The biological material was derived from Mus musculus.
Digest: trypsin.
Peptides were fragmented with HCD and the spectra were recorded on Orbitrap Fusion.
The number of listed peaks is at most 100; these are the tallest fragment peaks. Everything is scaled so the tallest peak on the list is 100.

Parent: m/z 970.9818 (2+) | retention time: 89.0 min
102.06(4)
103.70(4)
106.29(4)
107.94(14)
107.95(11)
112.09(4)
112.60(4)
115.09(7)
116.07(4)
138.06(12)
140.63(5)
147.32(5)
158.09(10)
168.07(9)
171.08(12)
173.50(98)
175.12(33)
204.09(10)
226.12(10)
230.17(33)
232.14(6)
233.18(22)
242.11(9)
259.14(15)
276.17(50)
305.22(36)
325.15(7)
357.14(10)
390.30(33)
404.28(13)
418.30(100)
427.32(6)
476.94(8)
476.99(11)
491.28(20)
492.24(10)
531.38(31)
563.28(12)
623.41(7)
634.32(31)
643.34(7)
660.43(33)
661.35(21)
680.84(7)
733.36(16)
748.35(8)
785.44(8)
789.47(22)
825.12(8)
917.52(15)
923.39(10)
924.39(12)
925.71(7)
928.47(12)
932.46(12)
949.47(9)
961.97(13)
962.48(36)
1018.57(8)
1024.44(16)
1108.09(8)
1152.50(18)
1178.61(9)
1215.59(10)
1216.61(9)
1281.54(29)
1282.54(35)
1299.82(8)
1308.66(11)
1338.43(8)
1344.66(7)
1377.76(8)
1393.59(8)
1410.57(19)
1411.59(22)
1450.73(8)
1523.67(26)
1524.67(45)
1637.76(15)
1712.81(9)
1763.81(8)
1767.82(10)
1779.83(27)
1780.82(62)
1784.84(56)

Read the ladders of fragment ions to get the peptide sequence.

The 2+ precursor at m/z 970.9818 corresponds to a neutral mass of 1939.949 Da.

y ladder from the C-terminus, baseline water + proton = 19.018:
y1 175.12: +156.10 = R
y2 276.17: +101.05 = T
y4 492.24: +216.07 = a gap that may be D + T, or E + S (this step gives no order)
y5 563.28: +71.04 = A
y6 634.32: +71.04 = A
y8 923.39: +289.07 = a gap that may be C(+57.02) + E (this step gives no order)
y9 1024.44: +101.05 = T
y10 1152.50: +128.06 = Q
y11 1281.54: +129.04 = E
y12 1410.57: +129.03 = E
y13 1523.67: +113.10 = L/I
What is left from the last y ion to MH+: 417.29 = L/I with the terminal +304.21

Take a proton (1.007) as the start and read the b series from the N-terminus:
b1 418.30: +417.29 = L/I with the terminal +304.21
b2 531.38: +113.08 = L/I
b3 660.43: +129.05 = E
b4 789.47: +129.04 = E
b5 917.52: +128.05 = Q
b6 1018.57: +101.05 = T
b7 1178.61: +160.04 = C(+57.02)

From b 1178.61, y 634.32 and the neutral mass: 129.03 = E

These singly charged ions give only part of the sequence: [TMTpro]-LLEEQTC[Carbamidomethyl]EAA[gap 216.07]TR. L = Leu or Ile.

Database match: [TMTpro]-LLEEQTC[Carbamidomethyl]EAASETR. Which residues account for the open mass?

The gap of 216.07 is SE, calculated 216.075.
Peptide mass: 1939.948 Da (calculated).

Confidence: 0.99
Peaks accounted for: b1 (418.30), y2 (276.17), y13 iso1 (1524.67), intact tag (305.22), precursor-NH3++ (962.48), y11 iso1 (1282.54), y1 (175.12), b3 (660.43), a1 (390.30), b2 (531.38), y6 (634.32), y11 (1281.54), y13 (1523.67), y12 iso1 (1411.59), b4 (789.47), y12 (1410.57), y10 (1152.50), y9 (1024.44), y2-NH3 (259.14), b5 (917.52), precursor-H2O++ (961.97), y5 (563.28), y8 iso1 (924.39), y4 (492.24), y8 (923.39), y1-NH3 (158.09), b7 (1178.61), b6 (1018.57), imm(R-NH3) (112.09), imm(E) (102.06)